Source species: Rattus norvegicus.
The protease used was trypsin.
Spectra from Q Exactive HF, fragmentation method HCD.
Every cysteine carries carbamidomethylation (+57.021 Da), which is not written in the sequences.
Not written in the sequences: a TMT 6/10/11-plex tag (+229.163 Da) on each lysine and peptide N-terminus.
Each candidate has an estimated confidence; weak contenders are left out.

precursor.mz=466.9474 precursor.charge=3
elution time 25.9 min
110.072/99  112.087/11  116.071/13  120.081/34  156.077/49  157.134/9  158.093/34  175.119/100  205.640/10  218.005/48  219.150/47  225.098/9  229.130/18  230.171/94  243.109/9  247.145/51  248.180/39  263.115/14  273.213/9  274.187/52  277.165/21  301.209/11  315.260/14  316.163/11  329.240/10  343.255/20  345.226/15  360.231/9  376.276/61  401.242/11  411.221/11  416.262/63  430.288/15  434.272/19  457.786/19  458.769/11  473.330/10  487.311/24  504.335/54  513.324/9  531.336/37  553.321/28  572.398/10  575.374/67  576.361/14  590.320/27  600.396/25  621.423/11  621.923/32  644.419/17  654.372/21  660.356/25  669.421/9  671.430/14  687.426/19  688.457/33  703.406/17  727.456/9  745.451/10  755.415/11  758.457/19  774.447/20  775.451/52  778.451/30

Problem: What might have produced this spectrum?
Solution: VTTLTTHAGIR, 99%

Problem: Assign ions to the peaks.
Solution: [(175.119, "y1"), (345.226, "y3"), (416.262, "y4"), (553.321, "y5"), (277.165, "y5²⁺"), (654.372, "y6"), (755.415, "y7"), (329.240, "b1"), (430.288, "b2"), (531.336, "b3"), (644.419, "b4"), (158.093, "y1-NH3"), (513.324, "b3-H2O"), (727.456, "b5-H2O"), (110.072, "immonium H"), (112.087, "immonium R-NH3"), (230.171, "cleaved tag")]

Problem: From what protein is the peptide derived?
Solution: Cytoplasmic dynein 2 heavy chain 1 (Dync2h1, Q9JJ79), residues 1388 to 1398; number of other genes with the same peptide: 1.

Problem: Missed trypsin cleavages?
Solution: No, none.

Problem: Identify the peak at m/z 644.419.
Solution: m/z 644.419 is b4: the first 4 residues (VTTL), charge 1+.